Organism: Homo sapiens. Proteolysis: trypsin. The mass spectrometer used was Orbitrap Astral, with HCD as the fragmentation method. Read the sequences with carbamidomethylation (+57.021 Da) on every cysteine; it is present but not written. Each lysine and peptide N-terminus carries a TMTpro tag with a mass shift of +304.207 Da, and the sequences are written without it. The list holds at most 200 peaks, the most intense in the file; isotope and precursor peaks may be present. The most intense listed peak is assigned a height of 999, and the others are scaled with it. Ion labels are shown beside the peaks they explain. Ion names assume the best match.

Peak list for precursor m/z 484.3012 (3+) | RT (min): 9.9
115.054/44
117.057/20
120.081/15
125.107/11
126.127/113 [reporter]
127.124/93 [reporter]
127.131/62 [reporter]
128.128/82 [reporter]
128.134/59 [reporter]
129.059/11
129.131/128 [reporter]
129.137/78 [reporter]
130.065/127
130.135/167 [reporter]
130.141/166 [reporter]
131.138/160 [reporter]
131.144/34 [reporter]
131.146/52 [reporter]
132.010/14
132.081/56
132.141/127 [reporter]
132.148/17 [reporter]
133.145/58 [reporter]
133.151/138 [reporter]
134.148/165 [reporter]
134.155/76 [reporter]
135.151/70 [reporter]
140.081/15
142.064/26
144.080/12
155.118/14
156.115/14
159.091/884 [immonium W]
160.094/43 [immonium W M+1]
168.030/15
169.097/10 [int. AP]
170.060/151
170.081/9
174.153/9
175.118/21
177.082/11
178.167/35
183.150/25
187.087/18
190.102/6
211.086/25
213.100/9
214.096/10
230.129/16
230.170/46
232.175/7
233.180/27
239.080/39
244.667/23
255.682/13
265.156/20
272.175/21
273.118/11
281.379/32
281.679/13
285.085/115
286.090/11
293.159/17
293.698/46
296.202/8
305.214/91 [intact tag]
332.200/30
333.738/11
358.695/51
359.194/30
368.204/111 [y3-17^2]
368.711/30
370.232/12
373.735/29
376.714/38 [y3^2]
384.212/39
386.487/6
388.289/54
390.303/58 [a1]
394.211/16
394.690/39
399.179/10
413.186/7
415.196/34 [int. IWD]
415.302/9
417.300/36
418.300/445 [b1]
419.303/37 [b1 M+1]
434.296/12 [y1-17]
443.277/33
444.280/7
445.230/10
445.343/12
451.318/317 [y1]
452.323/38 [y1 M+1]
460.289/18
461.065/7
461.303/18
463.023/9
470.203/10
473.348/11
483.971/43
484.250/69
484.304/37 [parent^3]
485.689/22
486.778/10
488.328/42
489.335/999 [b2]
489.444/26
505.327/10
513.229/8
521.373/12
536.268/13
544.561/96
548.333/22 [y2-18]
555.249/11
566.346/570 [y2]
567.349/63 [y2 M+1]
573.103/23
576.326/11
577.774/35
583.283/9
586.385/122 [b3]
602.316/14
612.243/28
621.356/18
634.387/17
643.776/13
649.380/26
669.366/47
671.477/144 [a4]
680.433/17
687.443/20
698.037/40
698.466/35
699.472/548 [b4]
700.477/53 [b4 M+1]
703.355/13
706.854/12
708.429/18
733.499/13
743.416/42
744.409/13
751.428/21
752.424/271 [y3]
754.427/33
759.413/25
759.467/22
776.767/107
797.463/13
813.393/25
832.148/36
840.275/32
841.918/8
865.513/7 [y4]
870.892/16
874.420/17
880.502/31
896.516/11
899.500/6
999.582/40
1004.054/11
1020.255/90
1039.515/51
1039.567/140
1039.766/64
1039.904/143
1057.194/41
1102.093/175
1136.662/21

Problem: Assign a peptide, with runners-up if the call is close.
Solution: LAPIWDK (confidence 0.98)

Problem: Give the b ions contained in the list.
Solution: b1, b2, b3 and b4.

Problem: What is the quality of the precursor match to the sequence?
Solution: The m/z should be 484.3020 in theory, so the error is -1.6 ppm.

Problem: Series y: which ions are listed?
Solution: y1, y2, y3 and y4.

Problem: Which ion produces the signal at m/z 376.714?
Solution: Peak at m/z 376.714, assigned y3^2: the last 3 residues (WDK), charge 2+.